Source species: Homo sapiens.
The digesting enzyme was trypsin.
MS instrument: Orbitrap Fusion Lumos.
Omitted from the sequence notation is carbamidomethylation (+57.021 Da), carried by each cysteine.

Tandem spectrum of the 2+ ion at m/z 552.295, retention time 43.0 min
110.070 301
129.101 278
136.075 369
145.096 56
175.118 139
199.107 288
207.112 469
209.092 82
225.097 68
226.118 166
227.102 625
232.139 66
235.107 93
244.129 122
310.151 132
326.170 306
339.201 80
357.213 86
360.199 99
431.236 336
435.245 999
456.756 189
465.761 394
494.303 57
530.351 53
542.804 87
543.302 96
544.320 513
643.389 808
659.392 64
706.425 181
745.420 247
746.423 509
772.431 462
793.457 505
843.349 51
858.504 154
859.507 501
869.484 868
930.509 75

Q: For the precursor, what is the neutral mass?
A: 1102.575 Da; that is (m/z − 1.00728) times 2.

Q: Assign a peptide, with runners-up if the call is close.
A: AYPEVLAQGR (prob. 0.99)

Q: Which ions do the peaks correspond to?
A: y1 at 175.118, y2 at 232.139, y3 at 360.199, y4 at 431.236, y5 at 544.320, y6 at 643.389, y7 at 772.431, y8 at 869.484, y8++ at 435.245, b2 at 235.107, a2 at 207.112, int PE-CO at 199.107, int PE-H2O at 209.092, int PE at 227.102, int PEV at 326.170, imm(Y) at 136.075

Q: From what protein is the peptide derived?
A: GH3 domain-containing protein (GHDC, Q8N2G8), residues 141 to 150.

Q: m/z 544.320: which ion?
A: m/z 544.320 is y5: the last 5 residues (LAQGR), charge 1+.